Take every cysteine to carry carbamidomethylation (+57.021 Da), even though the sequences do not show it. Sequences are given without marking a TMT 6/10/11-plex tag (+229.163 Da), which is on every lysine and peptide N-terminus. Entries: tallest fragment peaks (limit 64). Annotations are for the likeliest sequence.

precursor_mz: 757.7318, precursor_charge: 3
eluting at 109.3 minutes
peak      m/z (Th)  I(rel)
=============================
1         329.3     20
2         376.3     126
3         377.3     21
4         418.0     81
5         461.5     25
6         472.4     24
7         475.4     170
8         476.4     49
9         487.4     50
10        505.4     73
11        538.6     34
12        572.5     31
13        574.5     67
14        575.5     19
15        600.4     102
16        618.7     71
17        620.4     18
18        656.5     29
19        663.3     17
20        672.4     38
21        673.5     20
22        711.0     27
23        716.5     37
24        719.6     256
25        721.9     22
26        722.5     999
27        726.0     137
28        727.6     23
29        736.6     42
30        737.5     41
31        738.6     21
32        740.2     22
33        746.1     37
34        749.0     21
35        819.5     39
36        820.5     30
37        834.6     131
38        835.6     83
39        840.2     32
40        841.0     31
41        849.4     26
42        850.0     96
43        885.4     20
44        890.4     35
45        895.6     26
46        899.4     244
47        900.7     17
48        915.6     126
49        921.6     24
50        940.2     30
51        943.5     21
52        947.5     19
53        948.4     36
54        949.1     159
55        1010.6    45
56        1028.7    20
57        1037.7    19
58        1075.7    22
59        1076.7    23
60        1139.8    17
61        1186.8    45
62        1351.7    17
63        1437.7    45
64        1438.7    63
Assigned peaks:
- y1, 376.3
- y2, 475.4
- y3, 574.5
- y5, 834.6
- y5^2, 418.0
- y6, 921.6
- y6^2, 461.5
- b2, 472.4
- b4, 672.4
- b5, 819.5
- b6, 947.5
- b7, 1075.7
- b7^2, 538.6
- b10, 1437.7
- b10^2, 719.6
- b12^2, 849.4
- b13^2, 899.4
- y1 M+1, 377.3
- y2 M+1, 476.4
- y3 M+1, 575.5
- b4 M+1, 673.5
- y5 M+1, 835.6
Peptide: EISIM[+15.9949]QQCDSPYVVK - 99%
PTMs: oxidation on M5
Monoisotopic mass: 2270.1692 Da
Mass error: +1.9 ppm
Bonds covered: 10 of 14
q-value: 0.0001
Taxon: Homo sapiens
Stretches of unproven order: E1-I2, S3-I4, C8-D9, P11-Y12

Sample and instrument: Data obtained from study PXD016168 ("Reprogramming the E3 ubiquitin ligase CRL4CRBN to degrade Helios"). Species of origin: Homo sapiens. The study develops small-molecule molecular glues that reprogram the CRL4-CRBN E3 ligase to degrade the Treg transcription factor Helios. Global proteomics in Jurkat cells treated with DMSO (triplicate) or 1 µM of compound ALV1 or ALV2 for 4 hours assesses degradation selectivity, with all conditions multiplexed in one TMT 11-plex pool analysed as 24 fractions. Conditions of this sample: run type: fraction series; strain: Jurkat; material: cells; health: T-cell acute lymphoblastic leukemia cell line; time: 4 hours; tmt channels: vehicle (DMSO) x3, ALV1 1 µM, ALV2 1 µM; fraction: 12. Digestion enzyme: trypsin. Mass spectrometer Orbitrap Fusion Lumos, fragmentation CID. Low-resolution MS/MS; allow 0.5 m/z on fragment masses.